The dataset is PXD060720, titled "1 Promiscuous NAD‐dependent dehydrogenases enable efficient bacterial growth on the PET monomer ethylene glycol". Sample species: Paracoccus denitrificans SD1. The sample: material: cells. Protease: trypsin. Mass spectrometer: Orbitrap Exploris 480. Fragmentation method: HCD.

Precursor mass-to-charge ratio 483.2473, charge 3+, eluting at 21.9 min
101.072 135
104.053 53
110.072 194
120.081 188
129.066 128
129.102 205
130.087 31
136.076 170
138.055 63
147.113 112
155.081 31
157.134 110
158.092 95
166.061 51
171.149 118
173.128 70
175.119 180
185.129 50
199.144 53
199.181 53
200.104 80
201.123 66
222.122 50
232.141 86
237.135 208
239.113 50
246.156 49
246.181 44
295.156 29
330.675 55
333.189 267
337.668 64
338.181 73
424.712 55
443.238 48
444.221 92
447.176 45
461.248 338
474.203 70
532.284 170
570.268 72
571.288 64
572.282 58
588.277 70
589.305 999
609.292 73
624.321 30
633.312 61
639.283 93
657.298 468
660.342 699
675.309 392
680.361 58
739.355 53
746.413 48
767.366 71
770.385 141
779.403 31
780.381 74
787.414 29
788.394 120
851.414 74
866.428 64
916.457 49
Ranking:
- VHTSYSIAGAQTGR (confident)
Modified residues: none
Theoretical neutral mass: 1446.7215 Da
Matched intensity: 73%
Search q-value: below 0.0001
Protein: DNA polymerase I (polA, A1B356)
Location: 666-679
Observed mass: 1446.720 Da
Order taken from the database: V1-H2, S4-Y5
Interpreted peaks: 101.072 is Q immonium; 110.072 is H immonium; 129.066 is AG internal; 136.076 is Y immonium; 157.134 is IA-CO internal; 158.092 is y1-NH3; 173.128 is SI-CO internal; 175.119 is y1; 185.129 is IA internal; 200.104 is AQ internal; 201.123 is SI internal; 222.122 is y4-H2O^2; 232.141 is y2; 237.135 is b2; 239.113 is HT internal; 295.156 is y6^2; 330.675 is y7^2; 333.189 is y3; 338.181 is b3; 443.238 is y4-H2O; 444.221 is y4-NH3; 461.248 is y4; 532.284 is y5; 570.268 is b5-H2O; 572.282 is y6-NH3; 588.277 is b5; 589.305 is y6; 657.298 is b6-H2O; 660.342 is y7; 675.309 is b6; 770.385 is b7-H2O; 788.394 is b7; 916.457 is b9